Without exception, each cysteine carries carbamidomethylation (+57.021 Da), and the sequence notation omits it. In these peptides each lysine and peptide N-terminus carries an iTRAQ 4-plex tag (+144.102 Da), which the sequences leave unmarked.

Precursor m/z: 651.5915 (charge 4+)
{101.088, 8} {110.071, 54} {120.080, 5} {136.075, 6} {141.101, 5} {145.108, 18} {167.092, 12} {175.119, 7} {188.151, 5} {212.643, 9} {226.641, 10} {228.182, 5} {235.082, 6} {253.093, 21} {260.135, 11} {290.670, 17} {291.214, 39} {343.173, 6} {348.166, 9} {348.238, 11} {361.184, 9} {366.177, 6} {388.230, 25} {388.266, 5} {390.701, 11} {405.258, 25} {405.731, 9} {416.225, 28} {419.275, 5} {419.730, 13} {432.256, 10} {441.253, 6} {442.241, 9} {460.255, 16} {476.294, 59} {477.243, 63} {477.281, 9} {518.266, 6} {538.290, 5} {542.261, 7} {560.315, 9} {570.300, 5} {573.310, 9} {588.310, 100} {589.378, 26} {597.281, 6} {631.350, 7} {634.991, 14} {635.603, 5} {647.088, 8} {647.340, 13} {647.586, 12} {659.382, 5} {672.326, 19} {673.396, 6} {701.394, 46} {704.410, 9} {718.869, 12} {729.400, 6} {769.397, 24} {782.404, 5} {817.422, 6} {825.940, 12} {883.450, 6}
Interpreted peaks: 588.310 b4 | 477.243 b7²⁺ | 476.294 y3 | 110.071 imm H | 701.394 b5 | 291.214 y1 | 589.378 y4 | 388.230 y2-NH3 | 405.258 y2 | 769.397 y11²⁺ | 253.093 internal HD | 672.326 b15³⁺ | 145.108 whole tag | 460.255 b3 | 634.991 y14³⁺ | 647.340 parent-NH3⁴⁺ | 419.730 b6²⁺ | 718.869 y10²⁺ | 825.940 y12²⁺ | 647.586 parent-NH3⁴⁺ isotope | 260.135 b1 | 432.256 a3 | 361.184 b2 | 560.315 a4 | 442.241 b3-H2O | 704.410 y5 | 647.088 parent-H2O⁴⁺ | 366.177 internal IHD | 673.396 a5 | 883.450 y13²⁺ | 817.422 y12-NH3²⁺ | 343.173 b2-H2O | 570.300 b4-H2O
Peptide: DTVQIHDITGKDCQDIANK
Reliability: very high, 99%
Modified residues: only the fixed ones | Precursor error: -0.7 ppm | Intensity explained: 74% | Cleavages seen: 14 of 18 | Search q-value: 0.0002 | From protein: Fibrinogen gamma chain (FGG, P02679) | Observed mass: 2602.337 Da

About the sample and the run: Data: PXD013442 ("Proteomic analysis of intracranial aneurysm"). This sample is of Homo sapiens origin. The study examines the proteomic basis of intracranial aneurysm formation, rupture and subsequent cerebral vasospasm. Pooled brain vessel tissue and serum from three patient subgroups with intracranial aneurysm and a control group without cerebrovascular disorder were compared by iTRAQ labelling, with each run holding all four groups. Experimental condition: material: brain vessel tissue; groups in itraq mix: control and three intracranial aneurysm subgroups (pooled). Proteins were digested with trypsin. How were the spectra acquired? On LTQ Orbitrap, using HCD.